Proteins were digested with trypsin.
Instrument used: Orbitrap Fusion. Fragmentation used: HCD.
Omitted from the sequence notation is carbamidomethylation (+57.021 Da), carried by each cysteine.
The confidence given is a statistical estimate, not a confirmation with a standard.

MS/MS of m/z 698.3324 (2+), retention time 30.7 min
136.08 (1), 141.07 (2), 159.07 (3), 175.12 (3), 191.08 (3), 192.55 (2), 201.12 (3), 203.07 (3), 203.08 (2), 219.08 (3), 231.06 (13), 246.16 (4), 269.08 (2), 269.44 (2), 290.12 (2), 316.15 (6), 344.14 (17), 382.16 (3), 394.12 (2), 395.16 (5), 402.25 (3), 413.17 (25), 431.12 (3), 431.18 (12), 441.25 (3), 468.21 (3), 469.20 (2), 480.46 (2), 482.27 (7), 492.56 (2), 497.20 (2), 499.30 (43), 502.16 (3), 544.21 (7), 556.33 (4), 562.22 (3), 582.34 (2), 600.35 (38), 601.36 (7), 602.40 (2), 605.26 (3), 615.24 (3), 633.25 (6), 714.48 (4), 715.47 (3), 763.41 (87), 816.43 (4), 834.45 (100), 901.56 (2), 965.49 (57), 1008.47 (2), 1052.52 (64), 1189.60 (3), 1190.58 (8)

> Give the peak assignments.
136.08  imm Y
175.12  y_1
191.08  int(SM-CO)
201.12  int(LS)
203.07  a_2
203.08  int(MA)
219.08  int(SM)
231.06  b_2
246.16  y_2
290.12  int(SMA)
316.15  a_3
344.14  b_3
402.25  y_4
413.17  b_4-H2O
431.18  b_4
482.27  y_5-NH3
499.30  y_5
544.21  b_5-H2O
562.22  b_5
582.34  y_6-H2O
600.35  y_6
605.26  a_6
615.24  b_6-H2O
633.25  b_6
763.41  y_7
816.43  y_8-H2O
834.45  y_8
965.49  y_9
1052.52  y_10

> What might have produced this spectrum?
DDLSMAYTPGVAR (confident)